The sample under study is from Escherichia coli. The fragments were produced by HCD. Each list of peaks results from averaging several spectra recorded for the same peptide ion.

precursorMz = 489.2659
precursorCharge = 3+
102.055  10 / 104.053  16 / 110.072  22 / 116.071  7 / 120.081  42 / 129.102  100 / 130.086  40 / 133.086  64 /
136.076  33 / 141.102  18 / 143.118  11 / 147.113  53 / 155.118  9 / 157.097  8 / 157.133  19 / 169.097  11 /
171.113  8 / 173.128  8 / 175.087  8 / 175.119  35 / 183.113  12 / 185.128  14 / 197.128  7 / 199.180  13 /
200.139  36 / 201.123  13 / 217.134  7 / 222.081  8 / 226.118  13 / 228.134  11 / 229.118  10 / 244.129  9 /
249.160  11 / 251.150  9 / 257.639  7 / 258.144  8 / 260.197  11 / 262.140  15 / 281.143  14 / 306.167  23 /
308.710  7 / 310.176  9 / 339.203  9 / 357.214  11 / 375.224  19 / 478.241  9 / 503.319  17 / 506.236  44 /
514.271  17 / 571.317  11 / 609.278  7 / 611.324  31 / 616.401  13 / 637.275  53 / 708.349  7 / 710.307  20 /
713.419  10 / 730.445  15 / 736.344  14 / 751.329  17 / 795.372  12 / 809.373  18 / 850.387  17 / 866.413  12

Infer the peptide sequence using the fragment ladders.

The precursor's neutral mass is 1464.776 Da, given m/z 489.2659 and charge 3+.

y series from the C-terminal end, starting value H2O + H+ (19.018):
y1 147.113: +128.095 = K
y2 262.140: +115.027 = D
y3 375.224: +113.084 = L/I
y4 503.319: +128.095 = K
y5 616.401: +113.082 = L/I
y6 730.445: +114.044 = N
MH+ minus the last y ion: 735.34 = residues left unassigned

We read the b series from the N-terminus, starting from a proton (1.007):
b? 506.236: +505.229 = residues left unassigned
b? 637.275: +131.039 = M
b? 736.344: +99.069 = V
b? 850.387: +114.043 = N

Together the steps give [505.229]MVNLKLDK, with each open stretch written as its mass. Each L may be isoleucine.

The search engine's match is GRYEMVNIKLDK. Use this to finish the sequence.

505.229 Da is GRYE, whose residues add up to 505.228.
Peptide mass: 1464.776 Da (calculated).

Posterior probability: 0.99
Ions assigned: 147.113: y1; 262.140: y2; 375.224: y3; 503.319: y4; 616.401: y5; 730.445: y6; 506.236: b4; 637.275: b5; 736.344: b6; 850.387: b7; 129.102: y1-H2O; 130.086: y1-NH3; 244.129: y2-H2O; 357.214: y3-H2O; 713.419: y6-NH3; 478.241: a4; 609.278: a5; 708.349: a6; 102.055: imm E; 104.053: imm M; 136.076: imm Y